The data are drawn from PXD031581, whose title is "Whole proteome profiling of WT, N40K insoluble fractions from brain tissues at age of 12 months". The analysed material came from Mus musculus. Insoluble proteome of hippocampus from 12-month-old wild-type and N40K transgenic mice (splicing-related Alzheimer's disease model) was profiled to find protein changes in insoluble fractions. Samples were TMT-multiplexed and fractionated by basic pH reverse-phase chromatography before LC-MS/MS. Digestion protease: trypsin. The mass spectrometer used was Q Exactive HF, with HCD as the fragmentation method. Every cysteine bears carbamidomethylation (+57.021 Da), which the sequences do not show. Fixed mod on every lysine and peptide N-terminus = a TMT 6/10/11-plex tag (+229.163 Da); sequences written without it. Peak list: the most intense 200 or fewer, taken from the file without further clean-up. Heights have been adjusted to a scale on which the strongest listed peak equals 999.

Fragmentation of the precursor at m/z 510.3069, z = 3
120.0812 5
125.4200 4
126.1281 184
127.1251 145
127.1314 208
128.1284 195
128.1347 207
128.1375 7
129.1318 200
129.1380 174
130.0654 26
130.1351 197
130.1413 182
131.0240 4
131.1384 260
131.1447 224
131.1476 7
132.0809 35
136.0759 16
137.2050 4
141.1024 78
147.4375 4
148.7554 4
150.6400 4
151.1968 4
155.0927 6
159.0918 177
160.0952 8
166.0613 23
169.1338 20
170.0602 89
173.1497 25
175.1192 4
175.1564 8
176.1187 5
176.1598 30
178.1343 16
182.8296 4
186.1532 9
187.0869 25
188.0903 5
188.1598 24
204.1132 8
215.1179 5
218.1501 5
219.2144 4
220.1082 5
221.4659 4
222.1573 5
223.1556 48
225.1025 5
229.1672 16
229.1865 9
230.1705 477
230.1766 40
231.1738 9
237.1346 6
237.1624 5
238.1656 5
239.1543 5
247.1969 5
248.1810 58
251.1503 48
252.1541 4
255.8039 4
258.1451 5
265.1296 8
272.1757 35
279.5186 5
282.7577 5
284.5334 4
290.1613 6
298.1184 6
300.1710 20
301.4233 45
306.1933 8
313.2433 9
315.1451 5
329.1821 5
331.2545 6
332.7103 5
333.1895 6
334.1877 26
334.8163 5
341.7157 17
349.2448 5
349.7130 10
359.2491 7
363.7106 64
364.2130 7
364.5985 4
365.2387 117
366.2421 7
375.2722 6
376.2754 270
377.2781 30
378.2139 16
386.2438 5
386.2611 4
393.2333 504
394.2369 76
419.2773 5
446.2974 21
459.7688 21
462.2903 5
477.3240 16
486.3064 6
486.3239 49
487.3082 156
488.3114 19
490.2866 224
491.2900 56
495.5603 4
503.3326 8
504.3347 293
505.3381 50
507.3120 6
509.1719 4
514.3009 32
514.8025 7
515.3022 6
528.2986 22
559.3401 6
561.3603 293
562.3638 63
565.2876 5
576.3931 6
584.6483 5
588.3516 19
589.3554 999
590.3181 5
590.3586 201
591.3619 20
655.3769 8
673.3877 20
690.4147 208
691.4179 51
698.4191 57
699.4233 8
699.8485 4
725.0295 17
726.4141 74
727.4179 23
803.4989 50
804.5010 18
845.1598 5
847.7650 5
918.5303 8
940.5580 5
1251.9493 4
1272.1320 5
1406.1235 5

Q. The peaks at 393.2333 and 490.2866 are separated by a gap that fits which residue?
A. The observed gap, 97.0533, agrees with the residue mass of proline (P), 97.0528.

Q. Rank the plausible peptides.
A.
1) YPVHLWQK, 99%

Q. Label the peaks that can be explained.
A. 376.28 -> y1, 504.33 -> y2, 690.41 -> y3, 803.50 -> y4, 940.56 -> y5, 393.23 -> b1, 490.29 -> b2, 589.36 -> b3, 726.41 -> b4, 363.71 -> b4++, 359.25 -> y1-NH3, 486.32 -> y2-H2O, 487.31 -> y2-NH3, 673.39 -> y3-NH3, 365.24 -> a1, 462.29 -> a2, 561.36 -> a3, 698.42 -> a4, 223.16 -> internal HL-CO, 237.13 -> internal VH, 251.15 -> internal HL, 272.18 -> internal LW-CO, 300.17 -> internal LW, 315.15 -> internal WQ, 334.19 -> internal PVH, 565.29 -> internal HLWQ, 136.08 -> immonium Y, 159.09 -> immonium W, 230.17 -> cleaved tag, 126.13 -> tag reporter, 127.13 -> tag reporter, 127.13 -> tag reporter, 128.13 -> tag reporter, 128.13 -> tag reporter, 128.14 -> tag reporter, 129.13 -> tag reporter, 129.14 -> tag reporter, 130.14 -> tag reporter, 130.14 -> tag reporter, 131.14 -> tag reporter, 131.14 -> tag reporter, 131.15 -> tag reporter, 160.10 -> immonium W isotope, 231.17 -> cleaved tag isotope, 252.15 -> internal HL isotope, 364.21 -> b4++ isotope, 366.24 -> a1 isotope, 377.28 -> y1 isotope, 394.24 -> b1 isotope, 488.31 -> y2-NH3 isotope, 491.29 -> b2 isotope, 505.34 -> y2 isotope, 562.36 -> a3 isotope, 590.36 -> b3 isotope, 591.36 -> b3 2nd isotope, 691.42 -> y3 isotope, 699.42 -> a4 isotope, 727.42 -> b4 isotope, 804.50 -> y4 isotope

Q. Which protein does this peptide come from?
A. Large ribosomal subunit protein bL28m (Mrpl28, Q9D1B9), residues 6 to 13.

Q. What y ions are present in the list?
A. y1, y2, y3, y4 and y5.